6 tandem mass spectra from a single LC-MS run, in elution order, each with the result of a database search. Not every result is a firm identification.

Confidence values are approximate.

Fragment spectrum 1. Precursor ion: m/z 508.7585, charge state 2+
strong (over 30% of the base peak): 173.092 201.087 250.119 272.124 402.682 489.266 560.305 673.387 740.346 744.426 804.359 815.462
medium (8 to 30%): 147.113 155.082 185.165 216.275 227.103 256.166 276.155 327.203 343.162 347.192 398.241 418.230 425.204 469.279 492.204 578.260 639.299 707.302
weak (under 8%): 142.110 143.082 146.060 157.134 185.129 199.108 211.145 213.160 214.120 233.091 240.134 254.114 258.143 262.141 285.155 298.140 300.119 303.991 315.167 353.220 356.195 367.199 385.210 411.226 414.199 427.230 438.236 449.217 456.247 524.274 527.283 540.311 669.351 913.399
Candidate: VIPEEMNGK
Certainty: good, 90%
Ions assigned: y7^2+ = 402.682, y7 = 804.359, a2 = 185.165, y1 = 147.113, y6 = 707.302, y5 = 578.260, b2 = 213.160, y4 = 449.217
Apparently also in the isolation window: AEAALAAAAEK, 2+, precursor 508.28. Ions: b2 = 201.087, b3 = 272.124, y2 = 276.155, b4 = 343.162, y3 = 347.192, y4 = 418.230, b5 = 456.247, y5 = 489.266, b6 = 527.283, y6 = 560.305, y7 = 673.387, y8 = 744.426, y9 = 815.462

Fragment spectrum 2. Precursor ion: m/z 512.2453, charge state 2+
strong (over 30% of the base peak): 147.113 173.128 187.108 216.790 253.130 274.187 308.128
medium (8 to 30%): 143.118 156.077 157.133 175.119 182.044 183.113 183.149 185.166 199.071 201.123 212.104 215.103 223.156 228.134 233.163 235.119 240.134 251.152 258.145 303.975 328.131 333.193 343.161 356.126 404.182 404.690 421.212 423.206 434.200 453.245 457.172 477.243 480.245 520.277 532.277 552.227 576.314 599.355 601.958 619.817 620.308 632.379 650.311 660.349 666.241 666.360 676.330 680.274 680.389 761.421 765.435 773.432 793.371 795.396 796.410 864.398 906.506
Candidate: DM(+15.99)ESVLWK
Certainty: fair, 80%
Also possible: ASALQDMMR via the M+1 peak (speculative, 5%)
Another sequence also explains some of the peaks.
Ions assigned under the best match: y1 = 147.113, y6 = 761.421, y2 = 333.193, parent-CH4SO^2+ = 480.245, y5 = 632.379, b2-CH4SO = 199.071

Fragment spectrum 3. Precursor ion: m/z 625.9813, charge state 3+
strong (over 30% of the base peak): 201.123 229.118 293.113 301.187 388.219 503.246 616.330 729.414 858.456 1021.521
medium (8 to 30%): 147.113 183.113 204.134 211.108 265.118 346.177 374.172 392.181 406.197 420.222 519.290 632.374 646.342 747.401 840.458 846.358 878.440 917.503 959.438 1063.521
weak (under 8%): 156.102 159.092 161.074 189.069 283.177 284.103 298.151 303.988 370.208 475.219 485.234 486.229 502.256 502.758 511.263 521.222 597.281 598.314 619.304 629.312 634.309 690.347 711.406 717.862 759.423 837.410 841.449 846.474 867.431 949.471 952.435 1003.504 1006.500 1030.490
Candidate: AASERDTDIASLQEELK
Certainty: good, 90%
Ions assigned: b8 = 846.358, y5 = 646.342, b9 = 959.438, y8 = 917.503, y1 = 147.113, y6 = 759.423, y15^2+ = 867.431, y5-NH3 = 629.312, b10 = 1030.490
Apparently also in the isolation window: EVYELLDSPGK, 2+, precursor 625.32. Ions: y2 = 204.134, b2 = 229.118, y3 = 301.187, y4 = 388.219, b3 = 392.181, y5 = 503.246, b4 = 521.222, y6 = 616.330, b5 = 634.309, y7 = 729.414, y8 = 858.456, y9 = 1021.521

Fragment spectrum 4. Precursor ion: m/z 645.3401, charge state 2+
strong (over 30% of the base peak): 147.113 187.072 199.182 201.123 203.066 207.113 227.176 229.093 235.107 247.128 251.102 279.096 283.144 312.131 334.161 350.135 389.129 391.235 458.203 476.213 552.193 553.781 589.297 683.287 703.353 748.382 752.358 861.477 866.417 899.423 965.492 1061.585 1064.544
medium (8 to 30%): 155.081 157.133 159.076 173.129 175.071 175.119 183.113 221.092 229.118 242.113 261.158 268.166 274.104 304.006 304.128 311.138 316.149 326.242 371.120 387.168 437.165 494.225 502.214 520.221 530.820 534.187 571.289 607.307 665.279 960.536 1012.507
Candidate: NNTVIDELPFK
Certainty: good, 90%
Ions assigned: y3 = 391.235, y7 = 861.477, y1 = 147.113, b2 = 229.093, b3-H2O = 312.131, y6 = 748.382, y9 = 1061.585, y8 = 960.536

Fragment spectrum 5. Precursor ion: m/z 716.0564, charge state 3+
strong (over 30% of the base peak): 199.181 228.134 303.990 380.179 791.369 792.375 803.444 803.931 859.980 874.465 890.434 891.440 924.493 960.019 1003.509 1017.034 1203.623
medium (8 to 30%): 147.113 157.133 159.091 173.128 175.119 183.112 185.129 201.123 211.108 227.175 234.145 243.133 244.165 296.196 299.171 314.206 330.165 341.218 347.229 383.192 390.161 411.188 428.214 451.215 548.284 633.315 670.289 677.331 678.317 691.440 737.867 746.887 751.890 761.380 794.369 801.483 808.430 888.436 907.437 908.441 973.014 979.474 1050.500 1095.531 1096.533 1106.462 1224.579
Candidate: LNAELIQYREDLNQVLSK
Certainty: firm, 99%
Ions assigned: y16^2+ = 960.019, b2 = 228.134, y14^2+ = 859.980, y15^2+ = 924.493, y13^2+ = 803.444, y17^2+ = 1017.034, b2-NH3 = 211.108, y12^2+ = 746.887, y1 = 147.113, y3 = 347.229, y2 = 234.145, b3 = 299.171, b4-NH3 = 411.188, int(QVL) = 341.218, y7 = 801.483, b4 = 428.214
Apparently also in the isolation window: LLSLELQEELSR, 2+, precursor 715.40. Ions: y1 = 175.119, b2 = 227.175, b3 = 314.206, y6 = 761.380, y7 = 874.465, y8 = 1003.509, y10 = 1203.623

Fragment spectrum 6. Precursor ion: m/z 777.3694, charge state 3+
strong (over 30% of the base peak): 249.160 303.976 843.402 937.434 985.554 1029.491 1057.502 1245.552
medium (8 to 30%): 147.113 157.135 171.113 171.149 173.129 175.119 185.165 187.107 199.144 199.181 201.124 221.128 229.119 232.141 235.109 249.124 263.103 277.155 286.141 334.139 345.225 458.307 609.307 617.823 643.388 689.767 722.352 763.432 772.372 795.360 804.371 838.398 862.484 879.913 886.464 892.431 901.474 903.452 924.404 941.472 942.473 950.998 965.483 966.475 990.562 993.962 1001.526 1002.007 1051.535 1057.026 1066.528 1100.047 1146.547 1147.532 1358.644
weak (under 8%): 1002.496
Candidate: DFAVYGLENEYQEEGQLLGR
Certainty: good, 90%
Ions assigned: b3 = 334.139, y1 = 175.119, y8 = 901.474, b2 = 263.103, a2 = 235.109, y6 = 643.388, y2 = 232.141, y4 = 458.307, y3 = 345.225

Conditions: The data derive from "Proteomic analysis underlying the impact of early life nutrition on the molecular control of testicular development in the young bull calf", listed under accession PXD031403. The sample is from Bos taurus. Enzyme: trypsin. Measured on Q Exactive (HCD).